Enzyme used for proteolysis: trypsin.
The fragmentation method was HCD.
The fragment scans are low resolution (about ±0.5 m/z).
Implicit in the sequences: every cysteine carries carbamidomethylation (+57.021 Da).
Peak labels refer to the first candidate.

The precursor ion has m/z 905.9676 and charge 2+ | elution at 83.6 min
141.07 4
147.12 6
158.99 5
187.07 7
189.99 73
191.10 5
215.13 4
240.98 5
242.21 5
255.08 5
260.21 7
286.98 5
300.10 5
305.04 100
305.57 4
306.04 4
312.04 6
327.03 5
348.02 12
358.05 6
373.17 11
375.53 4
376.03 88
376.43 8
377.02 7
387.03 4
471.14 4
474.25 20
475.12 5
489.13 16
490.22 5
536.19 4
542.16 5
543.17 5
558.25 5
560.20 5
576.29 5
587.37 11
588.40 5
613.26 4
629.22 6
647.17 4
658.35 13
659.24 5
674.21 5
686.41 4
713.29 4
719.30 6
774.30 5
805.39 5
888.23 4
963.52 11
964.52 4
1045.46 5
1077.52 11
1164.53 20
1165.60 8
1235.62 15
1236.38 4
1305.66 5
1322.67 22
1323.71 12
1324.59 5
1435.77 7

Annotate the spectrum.
y1 at 147.12, y2 at 260.21, y3 at 373.17, y4 at 474.25, y5 at 587.37, y6 at 658.35, y7 at 805.39, y9 at 963.52, y10 at 1077.52, y11 at 1164.53, y12 at 1235.62, y13 at 1322.67, y14 at 1435.77, b1 at 189.99, b2 at 305.04, b3 at 376.03, b4 at 489.13, b5 at 576.29, b6 at 647.17, y2-H2O at 242.21, y13-NH3 at 1305.66, b2-H2O at 286.98, b3-H2O at 358.05, b4-H2O at 471.14, b5-H2O at 558.25, b6-H2O at 629.22, b9-NH3 at 888.23, a3 at 348.02, y4 iso1 at 475.12, b4 iso1 at 490.22, y5 iso1 at 588.40, y6 iso1 at 659.24, y9 iso1 at 964.52, y11 iso1 at 1165.60, y13 iso1 at 1323.71

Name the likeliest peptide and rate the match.
(+42.01)-M(+15.99)DALSASNGTFALTLLK [probable, 90%]; or MDELSASNGTFALTLLK [unlikely, 10%]
More than one sequence is compatible with the scan.